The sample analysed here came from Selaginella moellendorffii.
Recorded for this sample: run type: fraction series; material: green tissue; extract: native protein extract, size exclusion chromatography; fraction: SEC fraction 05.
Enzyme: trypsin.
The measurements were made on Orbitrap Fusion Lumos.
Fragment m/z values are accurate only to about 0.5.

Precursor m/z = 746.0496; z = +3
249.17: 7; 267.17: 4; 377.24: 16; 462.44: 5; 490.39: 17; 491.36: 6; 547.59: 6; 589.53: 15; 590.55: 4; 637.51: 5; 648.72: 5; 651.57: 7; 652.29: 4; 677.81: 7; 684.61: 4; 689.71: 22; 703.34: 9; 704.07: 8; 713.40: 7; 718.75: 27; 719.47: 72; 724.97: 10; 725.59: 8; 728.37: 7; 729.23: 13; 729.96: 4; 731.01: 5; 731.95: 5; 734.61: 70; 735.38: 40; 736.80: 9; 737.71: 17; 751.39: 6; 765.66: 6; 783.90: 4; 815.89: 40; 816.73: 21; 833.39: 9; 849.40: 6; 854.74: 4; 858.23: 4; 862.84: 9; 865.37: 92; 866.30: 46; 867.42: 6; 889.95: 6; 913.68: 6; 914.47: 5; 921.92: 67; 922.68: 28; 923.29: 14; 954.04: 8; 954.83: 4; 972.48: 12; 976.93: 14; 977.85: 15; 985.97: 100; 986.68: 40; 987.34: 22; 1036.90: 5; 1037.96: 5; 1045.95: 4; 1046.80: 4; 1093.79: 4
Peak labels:
- 815.89: y14++
- 921.92: y16++ +IV
- 985.97: y17++ +Q
- 703.34: y18+++ +H
- 267.17: b2+ +EH
- 736.80: b13++
- 858.23: b15++ +KD
- 972.48: b17++ +EV
- 249.17: b2-H2O+
- 377.24: b3-H2O+
- 490.39: b4-H2O+
- 865.37: y15++ or b7-H2O+
- 491.36: b4-H2O+ isotope
Sequence: EHQIVEFFLGSALKDEVM[Oxidation]K, probability 99%
Modified residues: oxidation on M18 | Formula: C101H158N24O31S | Precursor error: +1.1 ppm | Matched intensity: 36% | Bond coverage: 7 of 18 | Precursor neutral mass: 2235.127 Da | Order not shown by the fragments: I4-V5, E6-L13, K14-D15, E16-V17, M18-K19